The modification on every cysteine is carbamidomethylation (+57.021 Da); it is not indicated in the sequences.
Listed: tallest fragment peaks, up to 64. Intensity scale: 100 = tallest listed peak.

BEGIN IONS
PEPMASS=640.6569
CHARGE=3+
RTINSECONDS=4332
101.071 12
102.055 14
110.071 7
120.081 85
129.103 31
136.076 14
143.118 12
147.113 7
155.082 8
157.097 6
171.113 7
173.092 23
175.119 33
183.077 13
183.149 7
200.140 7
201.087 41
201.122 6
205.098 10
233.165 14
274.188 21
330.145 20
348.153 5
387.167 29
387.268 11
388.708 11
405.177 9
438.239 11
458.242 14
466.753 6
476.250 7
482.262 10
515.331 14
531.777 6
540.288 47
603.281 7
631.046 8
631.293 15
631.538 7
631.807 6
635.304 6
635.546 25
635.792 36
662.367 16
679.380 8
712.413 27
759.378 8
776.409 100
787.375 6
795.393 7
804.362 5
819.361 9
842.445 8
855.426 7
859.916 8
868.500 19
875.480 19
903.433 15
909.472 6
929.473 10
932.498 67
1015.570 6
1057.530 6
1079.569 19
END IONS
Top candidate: FLSSTQAQQSYLQGFSK (probable)
Elemental formula: C86H130N22O28
Share of listed intensity explained: 19%
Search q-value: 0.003
Residues the ladder does not order: F1-Q8, L12-Q13, G14-S16
Assignments:
m/z 101.071: imm Q
m/z 120.081: imm F
m/z 129.103: y1-H2O
m/z 136.076: imm Y
m/z 147.113: y1
m/z 233.165: a2
m/z 438.239: y4
m/z 679.380: y6
m/z 842.445: y7
m/z 929.473: y8
m/z 1057.530: y9

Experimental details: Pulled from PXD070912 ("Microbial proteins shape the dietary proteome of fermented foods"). Recorded for this sample: material: tempeh; extract: SDS lysate, S-Trap tryptic peptides. Proteins were digested with trypsin. Fragmentation was carried out by HCD, with Orbitrap Exploris 480 as the instrument.